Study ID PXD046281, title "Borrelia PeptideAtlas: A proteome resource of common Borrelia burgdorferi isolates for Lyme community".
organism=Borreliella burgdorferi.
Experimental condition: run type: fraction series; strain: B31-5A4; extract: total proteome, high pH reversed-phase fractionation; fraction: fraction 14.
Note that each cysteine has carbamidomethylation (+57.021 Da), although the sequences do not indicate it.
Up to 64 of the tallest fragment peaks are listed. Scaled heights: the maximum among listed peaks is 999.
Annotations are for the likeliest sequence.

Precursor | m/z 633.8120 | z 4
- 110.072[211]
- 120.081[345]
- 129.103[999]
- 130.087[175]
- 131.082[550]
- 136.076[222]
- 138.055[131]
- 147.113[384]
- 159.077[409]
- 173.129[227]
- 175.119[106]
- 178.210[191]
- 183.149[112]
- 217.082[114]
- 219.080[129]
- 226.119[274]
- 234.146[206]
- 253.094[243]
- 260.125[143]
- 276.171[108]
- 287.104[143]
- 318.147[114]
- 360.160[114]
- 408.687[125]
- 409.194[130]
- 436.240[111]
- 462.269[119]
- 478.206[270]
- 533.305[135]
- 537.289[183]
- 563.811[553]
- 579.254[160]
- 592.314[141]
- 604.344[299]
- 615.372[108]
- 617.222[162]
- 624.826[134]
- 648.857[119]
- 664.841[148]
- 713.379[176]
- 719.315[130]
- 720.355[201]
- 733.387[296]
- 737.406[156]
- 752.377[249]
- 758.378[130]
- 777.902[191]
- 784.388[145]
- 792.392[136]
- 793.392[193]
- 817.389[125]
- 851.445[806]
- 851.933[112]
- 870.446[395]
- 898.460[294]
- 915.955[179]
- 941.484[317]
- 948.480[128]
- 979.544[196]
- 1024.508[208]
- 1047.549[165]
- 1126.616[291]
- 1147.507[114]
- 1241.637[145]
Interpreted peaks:
147.113	y1 +K
234.146	y2 +S
436.240	y4 +TT
537.289	y5 +T
737.406	y7 +SL
851.445	y8 +N
979.544	y9 +K
1126.616	y10 +F
563.811	y10^2+
1241.637	y11 +N[+0.9840]
664.841	y12^2+ +S
793.392	y14^2+ +EQ
898.460	y16^2+ +PI
1024.508	y18^2+ +HD
758.378	y20^3+ +PQ
159.077	b2 +SA
260.125	b3 +T
129.103	y1-18
130.087	y1-17
784.388	y14-18^2+
719.315	b7-18
360.160	b7-18^2+
408.687	b8-18^2+
131.082	a2
226.119	internal-PQ
253.094	internal-HD
276.171	internal-FK
478.206	internal-PQHD
110.072	imm H
120.081	imm F
409.194	b8-18^2+ 13C
Peptide: SATPQHDPIEQSN[+0.9840]FKNSLTTTSK
Match confidence: 0.98
Modified residues: deamidation on N13
Chemical formula: C107H170N30O41
Mass error: +1.9 ppm
Backbone bonds with an ion: 15 of 22
Neutral mass: 2531.219 Da